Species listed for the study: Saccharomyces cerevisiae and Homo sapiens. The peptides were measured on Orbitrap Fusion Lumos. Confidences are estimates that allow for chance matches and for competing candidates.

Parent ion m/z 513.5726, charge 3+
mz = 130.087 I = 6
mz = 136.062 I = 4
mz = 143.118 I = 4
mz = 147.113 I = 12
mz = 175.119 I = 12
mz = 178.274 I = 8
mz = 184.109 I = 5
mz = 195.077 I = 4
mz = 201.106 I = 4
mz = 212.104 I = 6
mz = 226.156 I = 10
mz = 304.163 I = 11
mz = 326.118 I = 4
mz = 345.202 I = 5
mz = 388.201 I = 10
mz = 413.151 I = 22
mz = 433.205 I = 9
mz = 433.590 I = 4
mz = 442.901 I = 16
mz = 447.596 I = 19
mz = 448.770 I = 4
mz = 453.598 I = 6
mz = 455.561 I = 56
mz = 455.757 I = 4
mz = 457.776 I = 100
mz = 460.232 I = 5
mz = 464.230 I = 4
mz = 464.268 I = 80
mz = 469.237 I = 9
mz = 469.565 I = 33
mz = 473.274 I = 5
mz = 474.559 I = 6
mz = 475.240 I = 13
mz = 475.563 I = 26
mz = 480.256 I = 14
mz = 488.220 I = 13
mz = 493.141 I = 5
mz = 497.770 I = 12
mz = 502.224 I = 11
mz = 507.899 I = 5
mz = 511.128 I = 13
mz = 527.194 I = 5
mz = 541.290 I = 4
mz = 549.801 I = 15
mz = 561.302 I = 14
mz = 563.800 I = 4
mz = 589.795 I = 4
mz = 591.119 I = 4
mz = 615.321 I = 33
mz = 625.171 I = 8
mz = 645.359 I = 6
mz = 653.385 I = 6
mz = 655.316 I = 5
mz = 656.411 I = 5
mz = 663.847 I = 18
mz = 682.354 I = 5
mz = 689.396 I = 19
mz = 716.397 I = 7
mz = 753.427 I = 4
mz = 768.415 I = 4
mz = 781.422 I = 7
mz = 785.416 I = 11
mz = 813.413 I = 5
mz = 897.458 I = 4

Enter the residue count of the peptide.
Its length is 12 residues.

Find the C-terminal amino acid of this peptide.
Arginine (R)

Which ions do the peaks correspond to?
175.12 y1 +R, 304.16 y2 +E, 433.21 y3 +E, 561.30 y4 +K, 689.40 y5 +K, 345.20 y5 2+, 457.78 y7 2+ +PK, 475.56 y11 3+, 212.10 b2 +NP, 625.17 b5 +MS[Phospho]D, 448.77 y7-H2O 2+, 549.80 y9-H3PO4 2+, 615.32 y10-H3PO4 2+, 663.85 y11-H3PO4 2+, 195.08 b2-NH3, 326.12 b3-NH3, 527.19 b5-H3PO4, 184.11 a2, 507.90 prec-NH3 3+, 511.13 PMS[Phospho]D internal

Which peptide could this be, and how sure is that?
NPMS[Phospho]DPKKKEER
Confidence: 99%